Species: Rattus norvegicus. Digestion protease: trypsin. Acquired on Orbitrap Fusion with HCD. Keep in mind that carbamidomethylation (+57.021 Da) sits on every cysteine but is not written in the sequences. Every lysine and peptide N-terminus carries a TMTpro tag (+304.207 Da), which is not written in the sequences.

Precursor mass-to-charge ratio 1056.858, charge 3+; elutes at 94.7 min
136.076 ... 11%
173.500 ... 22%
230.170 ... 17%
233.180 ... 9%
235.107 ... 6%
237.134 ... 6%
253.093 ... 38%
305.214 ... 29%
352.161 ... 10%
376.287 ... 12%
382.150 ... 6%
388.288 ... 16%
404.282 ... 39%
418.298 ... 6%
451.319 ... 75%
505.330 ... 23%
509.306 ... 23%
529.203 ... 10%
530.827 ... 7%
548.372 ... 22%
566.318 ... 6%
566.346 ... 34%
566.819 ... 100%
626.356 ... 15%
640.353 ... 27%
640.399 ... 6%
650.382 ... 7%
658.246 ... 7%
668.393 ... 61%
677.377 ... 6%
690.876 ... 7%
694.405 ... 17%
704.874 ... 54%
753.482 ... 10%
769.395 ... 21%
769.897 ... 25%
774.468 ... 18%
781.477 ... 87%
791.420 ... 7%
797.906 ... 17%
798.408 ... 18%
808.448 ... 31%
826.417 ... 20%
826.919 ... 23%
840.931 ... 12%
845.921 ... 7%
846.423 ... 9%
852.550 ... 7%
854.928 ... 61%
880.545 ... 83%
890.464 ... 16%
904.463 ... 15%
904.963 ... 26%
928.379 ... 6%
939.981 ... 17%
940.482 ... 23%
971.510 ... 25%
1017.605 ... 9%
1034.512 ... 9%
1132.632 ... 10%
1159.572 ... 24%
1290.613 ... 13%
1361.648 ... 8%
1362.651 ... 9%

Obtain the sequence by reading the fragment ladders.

Converting the precursor at m/z 1056.858 (3+) to neutral mass gives 3167.552 Da.

y ladder (C-terminus first), start = water + proton (19.018):
y1 451.319: +432.301 = K(+304.21)
y2 566.346: +115.027 = D
y3 694.405: +128.059 = Q
y4 808.448: +114.043 = N
y5 971.510: +163.062 = Y
y7 1159.572: +188.062 = maybe G + M, or S + T; order not shown
y8 1290.613: +131.041 = M
y9 1361.648: +71.035 = A
The last y ion falls 1806.91 short of MH+, which corresponds to residues left unassigned

The b-ion series, read from the N-terminus, with a start of 1.007 (one proton):
b1 404.282: +403.275 = V with the terminal +304.21
b2 505.330: +101.048 = T
b3 668.393: +163.063 = Y
b4 781.477: +113.084 = L/I
b5 880.545: +99.068 = V
b6 1017.605: +137.060 = H
b7 1132.632: +115.027 = D

The complement of y 1361.648 lies 675.29 from b 1132.632: residues left unassigned

Partial sequence: VTYLVHD(675.29 Da)AM(188.062 Da)YNQDK. Leu and Ile weigh the same, so both are written L.

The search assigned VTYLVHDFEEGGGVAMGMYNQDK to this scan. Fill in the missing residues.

- FEEGGGV: calculated 675.286, observed 675.29
- GM: calculated 188.062, observed 188.062
Whole peptide: calculated 3167.555 Da, measured 3167.552.

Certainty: secure
Ion assignments:
Imm-Y: 136.076
int(VH): 237.134
int(HD): 253.093
tag ion: 305.214
int(VHD): 352.161
a1: 376.287
b1: 404.282
y1: 451.319
b2: 505.330
b6(2+): 509.306
int(HDFE): 529.203
y2: 566.346
b7(2+): 566.819
b8(2+): 640.353
a3: 640.399
b3-H2O: 650.382
b3: 668.393
y3-NH3: 677.377
y3: 694.405
b9(2+): 704.874
a4: 753.482
b10(2+): 769.395
b10(2+) 13C: 769.897
b4: 781.477
y4-NH3: 791.420
b11(2+): 797.906
b11(2+) 13C: 798.408
y4: 808.448
b12(2+): 826.417
b12(2+) 13C: 826.919
b13-H2O(2+): 845.921
b13-H2O(2+) 13C: 846.423
a5: 852.550
b13(2+): 854.928
b5: 880.545
b14(2+): 904.463
b14(2+) 13C: 904.963
b15(2+): 939.981
b15(2+) 13C: 940.482
y5: 971.510
b6: 1017.605
b7: 1132.632
y7: 1159.572
y8: 1290.613
y9: 1361.648
y9 13C: 1362.651